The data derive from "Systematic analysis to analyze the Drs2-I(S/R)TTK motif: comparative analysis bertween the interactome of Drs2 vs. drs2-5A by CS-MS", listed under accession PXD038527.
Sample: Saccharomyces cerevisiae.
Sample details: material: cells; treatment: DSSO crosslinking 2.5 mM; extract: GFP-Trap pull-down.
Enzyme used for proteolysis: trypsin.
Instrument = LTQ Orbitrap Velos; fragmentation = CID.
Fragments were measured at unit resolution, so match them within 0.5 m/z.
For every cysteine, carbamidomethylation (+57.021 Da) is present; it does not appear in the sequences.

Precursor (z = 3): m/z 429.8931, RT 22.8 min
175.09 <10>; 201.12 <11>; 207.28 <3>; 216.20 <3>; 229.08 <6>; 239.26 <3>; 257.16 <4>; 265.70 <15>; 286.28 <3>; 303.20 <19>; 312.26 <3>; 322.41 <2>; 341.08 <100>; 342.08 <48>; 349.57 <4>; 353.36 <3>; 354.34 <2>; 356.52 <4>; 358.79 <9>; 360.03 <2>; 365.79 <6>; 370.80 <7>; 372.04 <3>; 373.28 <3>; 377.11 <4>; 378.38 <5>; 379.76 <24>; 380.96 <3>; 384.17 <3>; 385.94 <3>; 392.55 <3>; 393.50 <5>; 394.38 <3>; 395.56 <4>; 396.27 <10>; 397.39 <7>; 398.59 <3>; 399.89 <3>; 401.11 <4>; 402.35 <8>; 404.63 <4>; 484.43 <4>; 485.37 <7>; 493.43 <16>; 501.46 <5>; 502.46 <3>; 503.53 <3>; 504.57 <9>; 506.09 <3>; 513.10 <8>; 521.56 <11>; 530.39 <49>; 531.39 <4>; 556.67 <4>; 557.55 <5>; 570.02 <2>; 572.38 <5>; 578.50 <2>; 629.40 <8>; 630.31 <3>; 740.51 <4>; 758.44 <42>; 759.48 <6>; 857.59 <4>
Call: DLKGASGEVQQR
Conf.: very high, 99%
Modified residues: none
Elemental formula: C52H90N18O20
Calculated monoisotopic mass: 1286.6579 Da
Mass error: -0.3 ppm
Bond coverage: 7 of 11
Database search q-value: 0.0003
Precursor neutral mass: 1286.657 Da
Residues whose order the peaks leave open: D1-A5
Ion assignments: y1 at 175.09, a2 at 201.12, y4 2+ at 265.70, y2 at 303.20, y6 2+ at 358.79, b8 2+ at 379.76, b4-H2O at 396.27, y7 2+ at 402.35, b5 at 485.37, b10 2+ at 493.43, y10-H2O 2+ at 521.56, y4 at 530.39, y4 isotope at 531.39, b6 at 572.38, b7 at 629.40, b7 isotope at 630.31, b8 at 758.44, b8 isotope at 759.48, b9 at 857.59